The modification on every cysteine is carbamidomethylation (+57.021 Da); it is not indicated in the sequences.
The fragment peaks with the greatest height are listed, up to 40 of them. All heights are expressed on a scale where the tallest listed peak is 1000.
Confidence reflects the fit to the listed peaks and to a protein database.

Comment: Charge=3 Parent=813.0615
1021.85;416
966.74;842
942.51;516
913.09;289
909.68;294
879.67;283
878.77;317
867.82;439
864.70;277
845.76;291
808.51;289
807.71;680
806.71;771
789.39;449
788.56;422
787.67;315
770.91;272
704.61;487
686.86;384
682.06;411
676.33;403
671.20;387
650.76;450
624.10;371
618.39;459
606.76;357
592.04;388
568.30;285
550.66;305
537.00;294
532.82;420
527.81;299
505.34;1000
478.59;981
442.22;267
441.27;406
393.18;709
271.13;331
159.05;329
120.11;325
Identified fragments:
- y5, 505.34
- y6 +L, 618.39
- y8 +AV, 788.56
- y20 2+, 966.74
- b3 +YDN, 393.18
- b7-H2O, 789.39
- Imm-F, 120.11
Putative peptide: YDNLPGFADASADLAQAVLSEGGR
P(correct): 90%
Alternatives: none found
Mods: none; Chemical formula: C105H161N29O38; Calculated monoisotopic mass: 2436.1557 Da; Share of listed intensity explained: 24%; Backbone bonds with an ion: 5 of 23; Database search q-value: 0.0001; Neutral mass: 2436.163 Da; Residues whose order the peaks leave open: Y1-N3, P5-Q16, A17-V18, S20-R24

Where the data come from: Sample: Methylorubrum extorquens PA1. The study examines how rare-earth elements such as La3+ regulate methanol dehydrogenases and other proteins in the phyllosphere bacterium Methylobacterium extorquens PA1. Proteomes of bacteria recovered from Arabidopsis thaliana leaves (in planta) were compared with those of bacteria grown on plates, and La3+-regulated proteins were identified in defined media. Cleaved with trypsin. The measurements used Orbitrap Fusion as the mass spectrometer and HCD for fragmentation. Fragment m/z values are accurate only to about 0.5.